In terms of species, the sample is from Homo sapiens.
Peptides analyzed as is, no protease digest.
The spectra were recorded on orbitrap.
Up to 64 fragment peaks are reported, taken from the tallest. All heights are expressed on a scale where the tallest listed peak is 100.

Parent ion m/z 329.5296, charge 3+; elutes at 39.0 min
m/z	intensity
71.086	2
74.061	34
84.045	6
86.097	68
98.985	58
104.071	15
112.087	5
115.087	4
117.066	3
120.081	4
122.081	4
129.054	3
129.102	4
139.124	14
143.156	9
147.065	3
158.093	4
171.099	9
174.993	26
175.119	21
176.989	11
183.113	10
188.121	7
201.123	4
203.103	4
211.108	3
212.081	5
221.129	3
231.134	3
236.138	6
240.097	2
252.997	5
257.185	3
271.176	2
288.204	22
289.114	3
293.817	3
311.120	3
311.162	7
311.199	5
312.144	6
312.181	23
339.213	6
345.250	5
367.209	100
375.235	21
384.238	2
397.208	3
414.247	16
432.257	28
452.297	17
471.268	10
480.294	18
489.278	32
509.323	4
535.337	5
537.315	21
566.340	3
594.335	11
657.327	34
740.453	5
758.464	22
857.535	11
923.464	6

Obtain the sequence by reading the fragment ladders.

For precursor m/z 329.5296 and charge 3+: neutral mass 985.567 Da.

y series | from C-terminus | start H2O + H+ (19.018):
y1 175.119: +156.101 = R
y2 288.204: +113.085 = L/I
y3 375.235: +87.031 = S
y4 432.257: +57.022 = G
y5 489.278: +57.021 = G
y7 758.464: +269.186 = a gap that may be L/I + R (this step gives no order)
y8 857.535: +99.071 = V
Going from the last y ion to the whole peptide (MH+): 129.04 = E

So far the sequence reads EV[269.186 Da]GGSLR, with masses in place of the unread parts. Mass does not tell L from I, so L stands for either.

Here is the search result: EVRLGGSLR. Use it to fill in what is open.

269.186: RL, 269.185 by calculation
Peptide mass: 985.567 Da (calculated).

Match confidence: very high, 99%
Annotation: immonium E-H2O (84.045), immonium L/I (86.097), immonium R-NH3 (112.087), y1-NH3 (158.093), y1 (175.119), y3^2 (188.121), a2 (201.123), b2-H2O (211.108), y5-H2O^2 (236.138), y2-NH3 (271.176), y2 (288.204), b3-H2O (367.209), y3 (375.235), RLGG internal (384.238), y4-H2O (414.247), y4 (432.257), y5-H2O (471.268), b4-H2O (480.294), y5 (489.278), b5-H2O (537.315), b6-H2O (594.335), y7-H2O (740.453), y7 (758.464), y8 (857.535)